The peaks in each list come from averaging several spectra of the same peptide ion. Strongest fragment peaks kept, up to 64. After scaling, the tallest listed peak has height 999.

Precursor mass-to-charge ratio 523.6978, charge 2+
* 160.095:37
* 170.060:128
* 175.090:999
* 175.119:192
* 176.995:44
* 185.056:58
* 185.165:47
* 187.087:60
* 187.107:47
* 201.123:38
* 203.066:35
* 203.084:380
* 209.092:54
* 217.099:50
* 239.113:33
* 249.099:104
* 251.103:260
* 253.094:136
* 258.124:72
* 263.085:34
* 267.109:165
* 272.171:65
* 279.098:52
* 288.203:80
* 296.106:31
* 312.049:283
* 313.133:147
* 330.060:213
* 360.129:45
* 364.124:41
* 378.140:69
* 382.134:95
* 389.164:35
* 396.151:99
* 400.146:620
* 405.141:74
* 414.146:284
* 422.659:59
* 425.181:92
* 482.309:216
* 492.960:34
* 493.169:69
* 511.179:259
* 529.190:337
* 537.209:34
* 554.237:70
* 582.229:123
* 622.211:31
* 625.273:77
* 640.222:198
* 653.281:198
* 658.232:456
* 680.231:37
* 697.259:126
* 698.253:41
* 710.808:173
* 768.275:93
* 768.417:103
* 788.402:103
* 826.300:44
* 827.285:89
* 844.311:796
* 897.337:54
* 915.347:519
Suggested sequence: MAWEEHDE
Estimated probability: 99%
Other possibilities: none
Chemical formula: C44H59N11O17S
Theoretical neutral mass: 1045.3811 Da
Intensity explained: 59%
Protein: Glycerol kinase (glpK, P0A6F3)
Order taken from the database: D7-E8
Annotation: y2 (263.085), y3 (400.146), y4 (529.190), y5 (658.232), y6 (844.311), y6 2+ (422.659), y7 (915.347), b2 (203.084), b3 (389.164), y3-H2O (382.134), y4-H2O (511.179), y5-H2O (640.222), y6-H2O (826.300), y7-H2O (897.337), a2 (175.090), internal-EH-CO (239.113), internal-EH-H2O (249.099), internal-HD (253.094), internal-AW (258.124), internal-EH (267.109), internal-EEH-H2O (378.140), internal-EEH (396.151), internal-WEEH (582.229)

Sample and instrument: The analysed material came from Escherichia coli. Fragmentation used: HCD.